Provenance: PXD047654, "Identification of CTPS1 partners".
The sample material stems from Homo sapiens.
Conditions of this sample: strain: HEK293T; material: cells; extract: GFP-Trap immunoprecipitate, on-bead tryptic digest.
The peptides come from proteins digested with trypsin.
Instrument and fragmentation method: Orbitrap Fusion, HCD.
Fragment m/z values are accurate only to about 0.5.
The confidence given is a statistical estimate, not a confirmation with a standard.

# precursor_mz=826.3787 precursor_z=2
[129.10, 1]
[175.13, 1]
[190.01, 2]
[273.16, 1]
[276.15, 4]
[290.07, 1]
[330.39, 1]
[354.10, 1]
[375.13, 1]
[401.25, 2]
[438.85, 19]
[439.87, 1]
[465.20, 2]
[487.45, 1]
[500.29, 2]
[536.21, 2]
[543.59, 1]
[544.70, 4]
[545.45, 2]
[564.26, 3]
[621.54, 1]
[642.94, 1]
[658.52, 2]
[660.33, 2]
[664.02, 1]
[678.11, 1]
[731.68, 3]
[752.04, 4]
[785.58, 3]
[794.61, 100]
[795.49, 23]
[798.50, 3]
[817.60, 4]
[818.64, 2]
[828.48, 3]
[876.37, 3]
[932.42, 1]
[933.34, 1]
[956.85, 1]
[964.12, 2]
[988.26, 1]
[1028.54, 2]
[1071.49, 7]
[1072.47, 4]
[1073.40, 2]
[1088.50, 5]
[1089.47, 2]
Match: (ac)-M(ox)FQVPDSEGGRAGSR (very strong, 99%)
Theoretical neutral mass: 1650.7420 Da
Explained intensity: 21%
Taxon: Homo sapiens
Observed mass: 1650.743 Da
Residues the ladder does not order: F2-Q3, P5-D6, S7-E8, G9-S14
Peak labels: 438.85 (y9^2), 1071.49 (y11-NH3), 817.60 (precursor-H2O^2), 544.70 (y11^2), 1072.47 (y11-NH3 iso1), 564.26 (b4), 876.37 (y9), 190.01 (b1), 465.20 (b3), 660.33 (y7), 175.13 (y1)